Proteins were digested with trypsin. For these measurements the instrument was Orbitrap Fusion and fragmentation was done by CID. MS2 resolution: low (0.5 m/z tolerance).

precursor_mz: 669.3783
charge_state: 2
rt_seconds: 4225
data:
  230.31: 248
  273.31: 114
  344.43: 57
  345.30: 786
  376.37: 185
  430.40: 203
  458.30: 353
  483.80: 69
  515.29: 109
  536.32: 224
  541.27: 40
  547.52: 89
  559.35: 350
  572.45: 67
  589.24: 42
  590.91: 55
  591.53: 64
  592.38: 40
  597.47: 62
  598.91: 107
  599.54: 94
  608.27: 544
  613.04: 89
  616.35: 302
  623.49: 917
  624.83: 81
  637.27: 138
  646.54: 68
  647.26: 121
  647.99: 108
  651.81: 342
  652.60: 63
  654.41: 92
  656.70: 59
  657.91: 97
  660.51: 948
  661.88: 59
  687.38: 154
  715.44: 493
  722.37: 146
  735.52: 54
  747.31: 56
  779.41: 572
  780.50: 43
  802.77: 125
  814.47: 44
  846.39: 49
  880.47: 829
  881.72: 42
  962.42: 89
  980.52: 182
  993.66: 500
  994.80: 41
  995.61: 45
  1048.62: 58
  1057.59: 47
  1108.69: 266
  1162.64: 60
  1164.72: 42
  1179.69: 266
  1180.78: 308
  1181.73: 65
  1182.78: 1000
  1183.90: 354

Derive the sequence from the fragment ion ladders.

From precursor m/z 669.3783 and charge 2+, the neutral mass comes to 1336.742 Da.

We read the y series from the C-terminus, starting from water plus a proton (19.018):
y1 376.37: +357.35 = K(+229.16)
y2 536.32: +159.95 = C(+57.02)
y3 623.49: +87.17 = S
y4 722.37: +98.88 = V
y5 779.41: +57.04 = G
y6 880.47: +101.06 = T
y7 993.66: +113.19 = L/I
Final y -> MH+: 344.09 = D with the terminal +229.16

Stepping through the b ions from the N-terminus, beginning from a proton (1.007):
b1 345.30: +344.29 = D with the terminal +229.16
b2 458.30: +113.00 = L/I
b3 559.35: +101.05 = T
b4 616.35: +57.00 = G
b5 715.44: +99.09 = V
b7 962.42: +246.98 = a gap, perhaps C(+57.02) + S
Mass difference, last b ion to MH+ minus H2O: 357.32 = K(+229.16)

The peptide assignment is (+229.16)-DITGVSC(+57.02)K(+229.16), for which the calculated mass is 1336.743 Da. Telling L from I takes more than these masses.

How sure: confident
Assignments: p-H2O++ at 660.51, y3 at 623.49, y6 at 880.47, b1 at 345.30, y5 at 779.41, y7 at 993.66, b5 at 715.44, b2 at 458.30, b3 at 559.35, b4 at 616.35, y2 at 536.32, a2 at 430.40, y1 at 376.37, y4 at 722.37, b7 at 962.42, y5 13C at 780.50, y7 13C at 994.80, b3-H2O at 541.27